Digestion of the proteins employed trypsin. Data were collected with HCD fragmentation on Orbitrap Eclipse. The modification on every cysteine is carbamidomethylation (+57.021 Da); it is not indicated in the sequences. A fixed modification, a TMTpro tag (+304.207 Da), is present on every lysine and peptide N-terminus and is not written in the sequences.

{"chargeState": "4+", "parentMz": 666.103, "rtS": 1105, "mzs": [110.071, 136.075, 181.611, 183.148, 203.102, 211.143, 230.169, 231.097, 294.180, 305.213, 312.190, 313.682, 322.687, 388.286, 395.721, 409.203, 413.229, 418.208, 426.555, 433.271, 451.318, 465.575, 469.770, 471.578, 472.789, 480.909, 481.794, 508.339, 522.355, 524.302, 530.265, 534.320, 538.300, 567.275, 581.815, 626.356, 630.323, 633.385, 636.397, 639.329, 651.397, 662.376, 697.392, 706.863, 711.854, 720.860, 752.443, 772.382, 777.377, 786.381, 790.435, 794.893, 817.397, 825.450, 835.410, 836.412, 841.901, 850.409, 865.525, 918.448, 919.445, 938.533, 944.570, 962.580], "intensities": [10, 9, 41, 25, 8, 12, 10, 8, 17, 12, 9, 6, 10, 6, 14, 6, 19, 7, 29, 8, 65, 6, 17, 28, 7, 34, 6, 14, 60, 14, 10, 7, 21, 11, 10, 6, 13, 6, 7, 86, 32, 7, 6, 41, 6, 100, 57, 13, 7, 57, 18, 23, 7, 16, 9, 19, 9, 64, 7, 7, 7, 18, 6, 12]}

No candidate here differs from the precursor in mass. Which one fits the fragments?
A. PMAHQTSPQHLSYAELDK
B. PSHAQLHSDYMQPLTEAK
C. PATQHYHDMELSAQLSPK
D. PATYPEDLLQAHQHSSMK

B, PSHAQLHSDYMQPLTEAK. Matched b and y ions by option: 1 for A, 24 for B, 1 for C and 1 for D.

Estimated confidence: 99%
Matched peaks: 110.071 (immonium H), 136.075 (immonium Y), 183.148 (PL-CO internal), 203.102 (TE-CO internal), 211.143 (PL internal), 231.097 (TE internal), 294.180 (PLT-H2O internal), 305.213 (intact tag), 312.190 (PLT internal), 313.682 (b3 2+), 413.229 (b5 2+), 426.555 (b9 3+), 433.271 (y5 2+), 451.318 (y1), 469.770 (b6 2+), 472.789 (y6-H2O 2+), 480.909 (b10 3+), 481.794 (y6 2+), 522.355 (y2), 538.300 (b7 2+), 567.275 (b12 3+), 581.815 (b8 2+), 626.356 (b3), 630.323 (b9-H2O 2+), 633.385 (y3-H2O), 639.329 (b9 2+), 651.397 (y3), 697.392 (b4), 711.854 (b10-H2O 2+), 720.860 (b10 2+), 752.443 (y4), 777.377 (b11-H2O 2+), 786.381 (b11 2+), 825.450 (b5), 841.901 (b12-NH3 2+), 850.409 (b12 2+), 865.525 (y5), 938.533 (b6), 944.570 (y6-H2O), 962.580 (y6)